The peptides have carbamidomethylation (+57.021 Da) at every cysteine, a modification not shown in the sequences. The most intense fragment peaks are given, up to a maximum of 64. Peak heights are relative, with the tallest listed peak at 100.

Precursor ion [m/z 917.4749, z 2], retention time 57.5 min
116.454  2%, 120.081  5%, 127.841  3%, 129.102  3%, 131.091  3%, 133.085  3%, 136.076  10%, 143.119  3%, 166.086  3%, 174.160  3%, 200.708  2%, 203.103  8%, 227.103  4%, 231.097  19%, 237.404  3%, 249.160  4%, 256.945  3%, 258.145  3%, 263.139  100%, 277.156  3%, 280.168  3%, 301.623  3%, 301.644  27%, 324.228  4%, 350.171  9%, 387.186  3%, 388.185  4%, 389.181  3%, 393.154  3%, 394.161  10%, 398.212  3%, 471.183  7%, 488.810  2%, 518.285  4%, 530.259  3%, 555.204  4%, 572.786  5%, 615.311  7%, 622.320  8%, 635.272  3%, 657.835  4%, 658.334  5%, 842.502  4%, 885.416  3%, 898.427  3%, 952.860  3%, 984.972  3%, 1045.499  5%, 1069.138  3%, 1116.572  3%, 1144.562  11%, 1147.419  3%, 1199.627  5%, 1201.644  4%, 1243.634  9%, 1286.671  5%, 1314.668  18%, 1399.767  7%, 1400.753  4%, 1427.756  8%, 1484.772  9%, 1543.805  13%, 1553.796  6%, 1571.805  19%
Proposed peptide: SEELRPGEFVVAIGSPF (very high, 99%)
Modifications: none
Molecular formula: C84H128N20O26
Monoisotopic mass: 1832.9309 Da
Mass error: +2.4 ppm
Intensity explained: 59%
Bond coverage: 10 of 16
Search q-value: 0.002
Measured neutral mass: 1832.935 Da
Assigned peaks:
116.454  2% "none", 120.081  5% "immonium F", 127.841  3% "none", 129.102  3% "none", 131.091  3% "none", 133.085  3% "none", 136.076  10% "none", 143.119  3% "none", 166.086  3% "y1", 174.160  3% "none", 200.708  2% "none", 203.103  8% "none", 227.103  4% "none", 231.097  19% "none", 237.404  3% "none", 249.160  4% "none", 256.945  3% "none", 258.145  3% "int IGS", 263.139  100% "y2", 277.156  3% "none", 280.168  3% "none", 301.623  3% "none", 301.644  27% "none", 324.228  4% "none", 350.171  9% "y3", 387.186  3% "none", 388.185  4% "none", 389.181  3% "y4-H2O", 393.154  3% "none", 394.161  10% "none", 398.212  3% "none", 471.183  7% "none", 488.810  2% "none", 518.285  4% "none", 530.259  3% "int PGEFV", 555.204  4% "none", 572.786  5% "b10++", 615.311  7% "b5", 622.320  8% "b11++", 635.272  3% "none", 657.835  4% "b12++", 658.334  5% "b12++ iso1", 842.502  4% "none", 885.416  3% "none", 898.427  3% "b8", 952.860  3% "none", 984.972  3% "none", 1045.499  5% "b9", 1069.138  3% "none", 1116.572  3% "a10", 1144.562  11% "b10", 1147.419  3% "none", 1199.627  5% "none", 1201.644  4% "none", 1243.634  9% "b11", 1286.671  5% "a12", 1314.668  18% "b12", 1399.767  7% "a13", 1400.753  4% "none", 1427.756  8% "b13", 1484.772  9% "b14", 1543.805  13% "a15", 1553.796  6% "b15-H2O", 1571.805  19% "b15"

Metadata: Organism of origin: Xenopus laevis. Recorded for this sample: material: calvaria bone (frontoparietal); time: stage NF60 (metamorphic tadpole). The digesting enzyme was trypsin. MS2 spectra: HCD, acquired on Q Exactive HF-X.